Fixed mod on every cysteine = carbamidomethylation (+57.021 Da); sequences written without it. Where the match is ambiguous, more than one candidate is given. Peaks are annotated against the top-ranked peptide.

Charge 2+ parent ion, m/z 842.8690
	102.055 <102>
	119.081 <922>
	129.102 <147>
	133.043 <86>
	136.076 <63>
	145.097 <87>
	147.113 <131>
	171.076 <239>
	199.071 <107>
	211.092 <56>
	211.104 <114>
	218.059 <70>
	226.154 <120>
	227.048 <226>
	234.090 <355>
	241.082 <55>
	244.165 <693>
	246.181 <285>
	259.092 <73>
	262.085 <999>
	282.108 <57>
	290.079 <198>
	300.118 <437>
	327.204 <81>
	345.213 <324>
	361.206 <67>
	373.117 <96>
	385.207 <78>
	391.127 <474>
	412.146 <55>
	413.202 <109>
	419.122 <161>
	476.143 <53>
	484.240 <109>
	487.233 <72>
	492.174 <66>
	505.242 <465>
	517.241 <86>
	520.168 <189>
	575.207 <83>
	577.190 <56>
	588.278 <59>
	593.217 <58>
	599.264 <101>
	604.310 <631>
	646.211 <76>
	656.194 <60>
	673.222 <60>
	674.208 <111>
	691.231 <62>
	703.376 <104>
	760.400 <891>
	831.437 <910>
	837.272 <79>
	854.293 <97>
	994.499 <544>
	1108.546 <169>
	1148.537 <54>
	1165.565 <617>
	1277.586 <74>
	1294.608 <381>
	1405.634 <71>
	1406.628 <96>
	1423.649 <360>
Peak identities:
m/z 147.113: y1 +K
m/z 244.165: y2 +P
m/z 345.213: y3 +T
m/z 505.242: y4 +C
m/z 604.310: y5 +V
m/z 703.376: y6 +V
m/z 760.400: y7 +G
m/z 831.437: y8 +A
m/z 994.499: y9 +Y
m/z 1108.546: y10 +N
m/z 1165.565: y11 +G
m/z 1294.608: y12 +E
m/z 1423.649: y13 +E
m/z 262.085: b2 +TC
m/z 391.127: b3 +E
m/z 520.168: b4 +E
m/z 577.190: b5 +G
m/z 691.231: b6 +N
m/z 854.293: b7 +Y
m/z 129.102: y1-H2O
m/z 226.154: y2-H2O
m/z 327.204: y3-H2O
m/z 487.233: y4-H2O
m/z 1148.537: y11-NH3
m/z 1277.586: y12-NH3
m/z 1405.634: y13-H2O
m/z 1406.628: y13-NH3
m/z 373.117: b3-H2O
m/z 673.222: b6-H2O
m/z 674.208: b6-NH3
m/z 837.272: b7-NH3
m/z 234.090: a2
m/z 492.174: a4
m/z 241.082: int EE-H2O
m/z 259.092: int EE
m/z 290.079: int CE
m/z 419.122: int CEE
m/z 476.143: int CEEG
m/z 102.055: E immonium
m/z 133.043: C(cam) immonium
m/z 136.076: Y immonium
Rank 1: TCEEGNYAGVVCTPK - confident
Elemental formula: C69H109N19O26S2
Error: +0.1 ppm
Bonds covered: 13 of 14
Observed mass: 1683.723 Da

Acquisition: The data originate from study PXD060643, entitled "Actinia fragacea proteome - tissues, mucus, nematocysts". Sample: Actinia fragacea. Enzyme used for proteolysis: trypsin. Tandem mass spectra were obtained on Q Exactive HF.